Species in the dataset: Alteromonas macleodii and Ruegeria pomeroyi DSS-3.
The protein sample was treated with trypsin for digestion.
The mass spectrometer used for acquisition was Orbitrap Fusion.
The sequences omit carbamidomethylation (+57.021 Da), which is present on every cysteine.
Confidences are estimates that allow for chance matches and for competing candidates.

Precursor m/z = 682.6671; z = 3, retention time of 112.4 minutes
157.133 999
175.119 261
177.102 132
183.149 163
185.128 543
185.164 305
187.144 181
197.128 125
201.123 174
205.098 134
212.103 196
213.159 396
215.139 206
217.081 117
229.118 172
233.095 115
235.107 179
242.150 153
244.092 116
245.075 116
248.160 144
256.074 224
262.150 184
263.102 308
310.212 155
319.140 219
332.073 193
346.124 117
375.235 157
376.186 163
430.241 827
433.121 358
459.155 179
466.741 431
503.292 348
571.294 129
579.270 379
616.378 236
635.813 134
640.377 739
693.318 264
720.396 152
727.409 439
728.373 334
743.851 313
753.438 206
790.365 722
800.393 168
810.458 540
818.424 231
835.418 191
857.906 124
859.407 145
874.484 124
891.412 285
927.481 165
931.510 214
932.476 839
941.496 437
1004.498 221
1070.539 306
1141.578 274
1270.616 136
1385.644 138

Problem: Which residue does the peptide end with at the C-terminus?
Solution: The residue is arginine (R).

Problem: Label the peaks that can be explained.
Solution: {"a2": 157.13, "y1": 175.12, "b2": 185.13, "y2": 262.15, "TDE internal": 346.12, "y3": 375.24, "LFD internal": 376.19, "y4": 503.29, "y10^2": 571.29, "y5": 616.38, "y11^2": 635.81, "y13^2": 743.85, "y6": 753.44, "y14^2": 800.39, "y7": 810.46, "y15^2": 857.91, "y8": 941.50, "y9": 1070.54, "y10": 1141.58, "y11": 1270.62, "y12": 1385.64}

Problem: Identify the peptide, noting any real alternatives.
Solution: ALFDLTDEAEMGHIQLSR (confidence 99%)
Probably mixed in: LTLLDQNEIITPNPCFR, charge 3, m/z 682.02; its peaks: b2 215.14, y4 579.27, y6 790.37, y7 891.41, b8 927.48, y8 1004.50